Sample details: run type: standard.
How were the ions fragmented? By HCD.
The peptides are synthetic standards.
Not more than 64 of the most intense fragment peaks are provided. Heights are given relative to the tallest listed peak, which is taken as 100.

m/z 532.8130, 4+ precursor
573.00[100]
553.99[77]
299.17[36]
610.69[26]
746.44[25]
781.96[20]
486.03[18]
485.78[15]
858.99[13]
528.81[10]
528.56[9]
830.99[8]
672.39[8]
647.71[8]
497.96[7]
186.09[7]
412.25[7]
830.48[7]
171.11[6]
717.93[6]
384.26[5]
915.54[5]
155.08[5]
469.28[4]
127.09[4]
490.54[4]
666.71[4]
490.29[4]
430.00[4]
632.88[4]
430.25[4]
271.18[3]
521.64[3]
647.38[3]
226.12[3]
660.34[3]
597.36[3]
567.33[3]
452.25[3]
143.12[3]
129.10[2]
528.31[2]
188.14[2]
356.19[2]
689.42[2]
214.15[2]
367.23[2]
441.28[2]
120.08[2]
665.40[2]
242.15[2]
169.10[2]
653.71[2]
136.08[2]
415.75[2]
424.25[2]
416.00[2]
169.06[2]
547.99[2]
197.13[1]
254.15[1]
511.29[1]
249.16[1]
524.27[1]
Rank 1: LGQLGPAGGLAPRPLREQLGK (0.99)
Modified residues: none | Chemical formula: C94H162N30O26 | Calculated monoisotopic mass: 2127.2277 Da | Bond coverage: 11 of 20 | Precursor neutral mass: 2127.223 Da | Stretches of unproven order: P12-K21
Matched peaks: 573.00 = y17^3 | 553.99 = y16^3 | 299.17 = b3 | 610.69 = y18^3 | 746.44 = y14^2 | 781.96 = y15^2 | 858.99 = y17^2 | 528.81 = prec-NH3^4 13C | 528.56 = prec-NH3^4 | 830.99 = y16^2 13C | 672.39 = y20^3 | 497.96 = y14^3 | 186.09 = GQ internal | 412.25 = b4 | 830.48 = y16^2 | 171.11 = b2 | 717.93 = y13^2 | 384.26 = a4 | 915.54 = y18^2 | 155.08 = GP internal | 469.28 = b5 | 127.09 = GP-CO internal | 490.54 = y19^4 13C | 490.29 = y19^4 | 632.88 = y11^2 | 271.18 = a3 | 521.64 = y15^3 | 226.12 = GPA internal | 597.36 = y10^2 | 452.25 = b5-NH3 | 143.12 = a2 | 129.10 = y1-H2O | 528.31 = prec-H2O^4 | 356.19 = GQLG internal | 689.42 = y12^2 | 214.15 = QL-CO internal | 441.28 = a5 | 242.15 = QL internal | 169.10 = PA internal